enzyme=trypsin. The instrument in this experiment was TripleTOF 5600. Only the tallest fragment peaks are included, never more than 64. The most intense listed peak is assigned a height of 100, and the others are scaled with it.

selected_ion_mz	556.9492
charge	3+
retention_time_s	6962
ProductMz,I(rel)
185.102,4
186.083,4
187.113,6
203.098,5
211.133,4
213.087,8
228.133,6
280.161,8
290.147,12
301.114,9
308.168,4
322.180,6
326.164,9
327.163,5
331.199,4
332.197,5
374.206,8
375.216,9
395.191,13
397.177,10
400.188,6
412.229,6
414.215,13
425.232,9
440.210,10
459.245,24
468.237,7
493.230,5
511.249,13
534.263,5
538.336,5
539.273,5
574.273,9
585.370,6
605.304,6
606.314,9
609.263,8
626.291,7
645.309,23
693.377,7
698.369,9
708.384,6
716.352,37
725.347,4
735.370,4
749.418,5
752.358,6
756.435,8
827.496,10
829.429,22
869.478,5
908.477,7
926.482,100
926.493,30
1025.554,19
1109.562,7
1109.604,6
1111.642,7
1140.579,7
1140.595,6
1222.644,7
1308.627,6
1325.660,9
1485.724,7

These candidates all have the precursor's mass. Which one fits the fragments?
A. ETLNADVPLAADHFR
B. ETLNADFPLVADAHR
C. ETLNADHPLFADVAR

The peptide is ETLNADVPLAADHFR (A).

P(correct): 99%
Peak annotations: y3 (459.245), y4 (574.273), y5 (645.309), y6 (716.352), y7 (829.429), y8 (926.482), y9 (1025.554), y10 (1140.579), y11^2 (606.314), y12 (1325.660), y8-18 (908.477), y12-17 (1308.627), b2-18 (213.087), b4-18 (440.210), b5-18 (511.249), b7-18 (725.347), internal-LN (228.133), internal-NAD (301.114), internal-PLAADH (605.304)